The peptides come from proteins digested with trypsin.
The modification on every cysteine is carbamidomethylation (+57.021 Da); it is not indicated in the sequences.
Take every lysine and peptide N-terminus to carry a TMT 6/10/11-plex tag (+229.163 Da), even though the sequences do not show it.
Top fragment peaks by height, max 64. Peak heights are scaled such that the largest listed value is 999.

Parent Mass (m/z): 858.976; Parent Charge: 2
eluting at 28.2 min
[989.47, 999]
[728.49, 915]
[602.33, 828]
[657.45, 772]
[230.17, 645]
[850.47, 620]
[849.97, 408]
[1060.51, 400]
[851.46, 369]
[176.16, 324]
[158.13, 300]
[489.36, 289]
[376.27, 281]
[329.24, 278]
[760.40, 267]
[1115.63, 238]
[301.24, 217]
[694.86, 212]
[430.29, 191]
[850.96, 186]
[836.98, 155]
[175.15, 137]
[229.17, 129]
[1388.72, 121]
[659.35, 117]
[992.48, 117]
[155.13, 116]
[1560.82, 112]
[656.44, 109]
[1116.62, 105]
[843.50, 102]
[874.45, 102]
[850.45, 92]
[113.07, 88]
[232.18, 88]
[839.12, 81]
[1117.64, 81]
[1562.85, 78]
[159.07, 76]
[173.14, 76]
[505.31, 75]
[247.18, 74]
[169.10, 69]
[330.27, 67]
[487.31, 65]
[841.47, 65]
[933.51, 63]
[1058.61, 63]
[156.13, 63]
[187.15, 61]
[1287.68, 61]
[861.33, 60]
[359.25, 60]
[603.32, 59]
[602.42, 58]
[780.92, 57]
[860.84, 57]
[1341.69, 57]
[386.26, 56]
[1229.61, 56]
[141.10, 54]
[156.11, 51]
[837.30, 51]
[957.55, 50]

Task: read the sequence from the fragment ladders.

The precursor at m/z 858.976 with charge 2+ has a neutral mass of 1715.937 Da.

Take water plus a proton (19.018) as the start and read the y series from the C-terminus:
y1 376.27: +357.25 = K(+229.16)
y2 489.36: +113.09 = L/I
y4 657.45: +168.09 = possibly A + P (order not shown)
y5 728.49: +71.04 = A
y6 843.50: +115.01 = D
y7 957.55: +114.05 = N
y8 1058.61: +101.06 = T
y9 1115.63: +57.02 = G
y11 1287.68: +172.05 = possibly D + G (order not shown)
y12 1388.72: +101.04 = T
Intact peptide (MH+) less the final y ion: 328.22 = V with the terminal +229.16

b ladder as read from the N-terminus, with a proton (1.007) as the base:
b1 329.24: +328.23 = V with the terminal +229.16
b2 430.29: +101.05 = T
b3 487.31: +57.02 = G
b4 602.33: +115.02 = D
b5 659.35: +57.02 = G
b6 760.40: +101.05 = T
b7 874.45: +114.05 = N
b8 989.47: +115.02 = D
b9 1060.51: +71.04 = A
b? 1341.69: +281.18 = a stretch that the mass alone does not identify
Mass difference, last b ion to MH+ minus H2O: 357.24 = K(+229.16)

These steps get as far as VTGDGTNDA<gap 168.09>LK, leaving the gaps open. Any L could be I.

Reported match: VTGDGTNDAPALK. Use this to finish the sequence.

Gap 168.09 -> PA (168.090)
Calculated mass 1715.946 Da; observed 1715.937 Da.

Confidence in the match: 99%
Peak assignments: 141.10 = internal AP-CO, 169.10 = internal AP, 230.17 = whole tag, 301.24 = a1+, 329.24 = b1+, 359.25 = y1-NH3+, 376.27 = y1+, 430.29 = b2+, 487.31 = b3+, 489.36 = y2+, 602.33 = b4+, 657.45 = y4+, 659.35 = b5+, 694.86 = y12++, 728.49 = y5+, 760.40 = b6+, 843.50 = y6+, 849.97 = parent-H2O++, 850.47 = parent-NH3++, 874.45 = b7+, 957.55 = y7+, 989.47 = b8+, 1058.61 = y8+, 1060.51 = b9+, 1115.63 = y9+, 1287.68 = y11+, 1341.69 = b12+, 1388.72 = y12+